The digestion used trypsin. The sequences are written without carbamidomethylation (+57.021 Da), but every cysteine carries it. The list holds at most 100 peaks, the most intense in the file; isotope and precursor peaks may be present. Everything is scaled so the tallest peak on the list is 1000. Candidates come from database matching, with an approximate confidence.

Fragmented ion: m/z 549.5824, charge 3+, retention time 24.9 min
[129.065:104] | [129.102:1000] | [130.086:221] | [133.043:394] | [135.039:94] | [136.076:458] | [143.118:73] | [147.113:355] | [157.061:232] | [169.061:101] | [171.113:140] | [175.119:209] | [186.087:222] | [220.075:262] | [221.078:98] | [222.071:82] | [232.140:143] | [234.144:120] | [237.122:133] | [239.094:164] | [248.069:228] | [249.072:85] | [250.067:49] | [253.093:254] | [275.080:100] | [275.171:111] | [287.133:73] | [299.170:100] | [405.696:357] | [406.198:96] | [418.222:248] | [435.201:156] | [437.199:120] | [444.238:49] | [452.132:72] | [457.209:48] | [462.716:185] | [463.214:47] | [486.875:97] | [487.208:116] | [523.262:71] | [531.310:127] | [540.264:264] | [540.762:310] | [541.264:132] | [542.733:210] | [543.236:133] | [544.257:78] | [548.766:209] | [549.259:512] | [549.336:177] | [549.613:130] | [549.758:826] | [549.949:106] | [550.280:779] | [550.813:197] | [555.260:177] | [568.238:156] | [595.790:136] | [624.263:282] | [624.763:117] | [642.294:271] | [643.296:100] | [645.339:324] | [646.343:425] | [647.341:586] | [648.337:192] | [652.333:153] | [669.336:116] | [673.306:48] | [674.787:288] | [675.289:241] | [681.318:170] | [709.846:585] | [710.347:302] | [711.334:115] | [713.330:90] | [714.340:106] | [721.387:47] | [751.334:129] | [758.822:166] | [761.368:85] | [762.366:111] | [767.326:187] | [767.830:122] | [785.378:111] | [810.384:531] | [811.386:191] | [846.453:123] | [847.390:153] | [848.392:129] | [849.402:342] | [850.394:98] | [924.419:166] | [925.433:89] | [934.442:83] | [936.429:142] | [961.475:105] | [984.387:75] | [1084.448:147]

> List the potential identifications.
LGQTYCNPASHGEGR
Match confidence: 99%

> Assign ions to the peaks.
133.043: immonium C(cam) | 136.076: immonium Y | 143.118: a2 | 171.113: b2 | 175.119: y1 | 232.140: y2 | 287.133: int GQT | 299.170: b3 | 405.696: y8^2 | 406.198: y8^2 M+1 | 462.716: y9^2 | 463.214: y9^2 M+1 | 542.733: y10^2 | 543.236: y10^2 M+1 | 555.260: y5 | 624.263: y11^2 | 624.763: y11^2 M+1 | 642.294: y6 | 643.296: y6 M+1 | 674.787: y12^2 | 675.289: y12^2 M+1 | 713.330: y7 | 758.822: y14-17^2 | 767.326: y14^2 | 767.830: y14^2 M+1 | 810.384: y8 | 811.386: y8 M+1 | 924.419: y9 | 1084.448: y10

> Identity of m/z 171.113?
m/z 171.113 is b2: the first 2 residues (LG), charge 1+.

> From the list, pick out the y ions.
y1, y2, y5, y6, y7, y8, y9, y10, y11, y12 and y14.

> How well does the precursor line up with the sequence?
Computed m/z 549.5828, giving -0.8 ppm error.

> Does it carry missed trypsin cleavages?
No missed cleavages.